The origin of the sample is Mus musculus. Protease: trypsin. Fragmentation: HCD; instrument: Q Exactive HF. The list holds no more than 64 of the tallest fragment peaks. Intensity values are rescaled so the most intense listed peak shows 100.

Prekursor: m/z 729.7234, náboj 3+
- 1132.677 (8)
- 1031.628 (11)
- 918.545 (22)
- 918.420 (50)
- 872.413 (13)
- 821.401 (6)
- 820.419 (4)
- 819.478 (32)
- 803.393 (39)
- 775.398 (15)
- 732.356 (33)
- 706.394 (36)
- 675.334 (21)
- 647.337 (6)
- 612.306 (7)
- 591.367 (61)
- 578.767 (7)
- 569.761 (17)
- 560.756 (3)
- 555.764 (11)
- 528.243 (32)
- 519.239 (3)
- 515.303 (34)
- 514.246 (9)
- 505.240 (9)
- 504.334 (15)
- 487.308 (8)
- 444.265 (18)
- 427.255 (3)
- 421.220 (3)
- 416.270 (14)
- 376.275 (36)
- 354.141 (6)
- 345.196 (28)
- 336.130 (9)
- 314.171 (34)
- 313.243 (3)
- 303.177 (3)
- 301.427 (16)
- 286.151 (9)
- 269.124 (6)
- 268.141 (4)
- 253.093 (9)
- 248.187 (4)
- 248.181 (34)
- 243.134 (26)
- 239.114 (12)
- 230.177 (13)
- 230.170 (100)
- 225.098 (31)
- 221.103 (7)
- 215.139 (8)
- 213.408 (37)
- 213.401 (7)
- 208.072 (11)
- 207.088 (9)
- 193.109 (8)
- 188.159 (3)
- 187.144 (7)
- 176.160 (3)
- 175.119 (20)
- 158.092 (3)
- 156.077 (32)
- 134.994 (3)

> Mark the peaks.
* 376.275 = y1 +K[TMT6plex]
* 504.334 = y2 +Q
* 591.367 = y3 +S
* 706.394 = y4 +D
* 819.478 = y5 +L
* 918.545 = y6 +V
* 1031.628 = y7 +L
* 1132.677 = y8 +T
* 345.196 = b1 +[TMT6plex]-D
* 444.265 = b2 +V
* 515.303 = b3 +A
* 675.334 = b4 +C[Carbamidomethyl]
* 732.356 = b5 +G
* 803.393 = b6 +A
* 918.420 = b7 +N[Deamidated]
* 528.243 = b8²⁺ +H
* 578.767 = b9²⁺ +T
* 519.239 = b8-H2O²⁺
* 569.761 = b9-H2O²⁺
* 416.270 = a2
* 487.308 = a3
* 647.337 = a4
* 775.398 = a6
* 187.144 = int(TL-CO)
* 215.139 = int(TL)
* 221.103 = int(HT-H2O)
* 225.098 = int(N[Deamidated]H-CO)
* 239.114 = int(HT)
* 253.093 = int(N[Deamidated]H)
* 336.130 = int(N[Deamidated]HT-H2O)
* 354.141 = int(N[Deamidated]HT)
* 230.170 = tag ion

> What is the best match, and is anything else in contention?
[TMT6plex]-DVAC[Carbamidomethyl]GAN[Deamidated]HTLVLDSQK[TMT6plex]
Confidence in the match: 0.99
Not ruled out: none close

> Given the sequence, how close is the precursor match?
The m/z should be 729.7208 in theory, so the error is +3.5 ppm.

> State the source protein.
Protein RCC2 (Rcc2, Q8BK67), residues 332 to 347.